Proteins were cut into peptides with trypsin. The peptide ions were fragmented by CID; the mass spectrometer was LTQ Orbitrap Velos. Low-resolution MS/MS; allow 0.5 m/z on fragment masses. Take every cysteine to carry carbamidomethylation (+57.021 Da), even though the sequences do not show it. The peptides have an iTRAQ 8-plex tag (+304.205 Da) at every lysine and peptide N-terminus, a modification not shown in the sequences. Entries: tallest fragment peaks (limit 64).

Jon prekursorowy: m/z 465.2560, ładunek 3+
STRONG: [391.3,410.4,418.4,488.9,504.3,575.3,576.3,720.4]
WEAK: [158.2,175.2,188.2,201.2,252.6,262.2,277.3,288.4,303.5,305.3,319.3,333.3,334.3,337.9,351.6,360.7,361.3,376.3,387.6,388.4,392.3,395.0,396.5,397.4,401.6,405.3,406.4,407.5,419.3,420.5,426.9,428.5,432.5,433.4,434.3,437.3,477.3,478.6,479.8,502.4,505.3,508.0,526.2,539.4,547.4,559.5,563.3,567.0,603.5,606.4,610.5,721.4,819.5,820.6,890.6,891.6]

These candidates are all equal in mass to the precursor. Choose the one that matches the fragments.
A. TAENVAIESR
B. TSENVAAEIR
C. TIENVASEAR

Select A (TAENVAIESR). Number of matched b and y ions: 15 for A, 4 for B and 3 for C.

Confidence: 0.99
Explained peaks: 158.2: y1-NH3, 175.2: y1, 262.2: y2, 288.4: y5(2+), 337.9: y6(2+), 391.3: y3, 392.3: y3 isotope, 406.4: b1, 410.4: b5(2+), 477.3: b2, 502.4: b7(2+), 504.3: y4, 505.3: y4 isotope, 575.3: y5, 576.3: y5 isotope, 606.4: b3, 720.4: b4, 721.4: b4 isotope, 819.5: b5, 820.6: b5 isotope, 890.6: b6, 891.6: b6 isotope